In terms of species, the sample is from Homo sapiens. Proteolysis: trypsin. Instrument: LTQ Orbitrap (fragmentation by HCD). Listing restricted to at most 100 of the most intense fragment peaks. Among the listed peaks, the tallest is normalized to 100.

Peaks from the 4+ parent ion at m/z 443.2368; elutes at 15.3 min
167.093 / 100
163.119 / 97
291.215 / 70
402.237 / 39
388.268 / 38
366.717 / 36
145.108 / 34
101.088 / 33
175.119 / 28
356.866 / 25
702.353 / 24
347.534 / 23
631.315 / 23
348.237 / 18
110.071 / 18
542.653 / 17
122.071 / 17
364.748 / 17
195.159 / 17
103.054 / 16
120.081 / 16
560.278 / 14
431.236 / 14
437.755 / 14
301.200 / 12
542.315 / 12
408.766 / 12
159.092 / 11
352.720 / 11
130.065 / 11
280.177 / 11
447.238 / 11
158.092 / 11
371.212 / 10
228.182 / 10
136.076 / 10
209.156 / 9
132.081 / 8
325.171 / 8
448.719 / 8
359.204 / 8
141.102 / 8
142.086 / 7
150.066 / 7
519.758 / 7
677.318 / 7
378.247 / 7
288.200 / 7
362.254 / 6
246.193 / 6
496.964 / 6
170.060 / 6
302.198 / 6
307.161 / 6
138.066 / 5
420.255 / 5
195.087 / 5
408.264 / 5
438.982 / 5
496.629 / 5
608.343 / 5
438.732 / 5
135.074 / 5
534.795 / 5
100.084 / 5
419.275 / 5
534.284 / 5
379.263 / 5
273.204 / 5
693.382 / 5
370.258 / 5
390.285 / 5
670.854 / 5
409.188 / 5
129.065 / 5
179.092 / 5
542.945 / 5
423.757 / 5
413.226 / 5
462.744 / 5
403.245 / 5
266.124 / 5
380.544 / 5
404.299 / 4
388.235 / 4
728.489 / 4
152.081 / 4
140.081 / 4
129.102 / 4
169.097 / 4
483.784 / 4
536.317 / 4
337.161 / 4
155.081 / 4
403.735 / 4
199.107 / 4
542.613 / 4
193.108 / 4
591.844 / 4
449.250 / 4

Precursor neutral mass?
It comes to 1768.918 Da, via (m/z − 1.00728) × 4.

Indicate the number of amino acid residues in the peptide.
A total of 12 residues.

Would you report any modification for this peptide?
Yes, it is modified: an iTRAQ 4-plex tag on the N-terminus, an iTRAQ 4-plex tag on K1 and carbamidomethylation on H6.

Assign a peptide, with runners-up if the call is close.
(itraq4)-K(itraq4)WEAAH(cam)AAEQQR
Posterior probability: 0.90
Runners-up: nothing close

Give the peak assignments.
b4++: 402.237
b3++: 366.717
cleaved tag: 145.108
y1+: 175.119
b6+++: 356.866
y6+: 702.353
y5+: 631.315
imm. H: 110.071
y4+: 560.278
y3+: 431.236
b5++: 437.755
imm. W: 159.092
b9+++: 447.238
y1-NH3+: 158.092
b1++: 209.156
y7++: 448.719
y9++: 519.758
y11++: 677.318
b2++: 302.198
precursor-NH3++++: 438.982
precursor-H2O++++: 438.732
b6++: 534.795
y3-H2O+: 413.226
b7+++: 380.544
int(AAH(cam)): 337.161

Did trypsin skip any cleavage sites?
The sequence shows 1: after K1.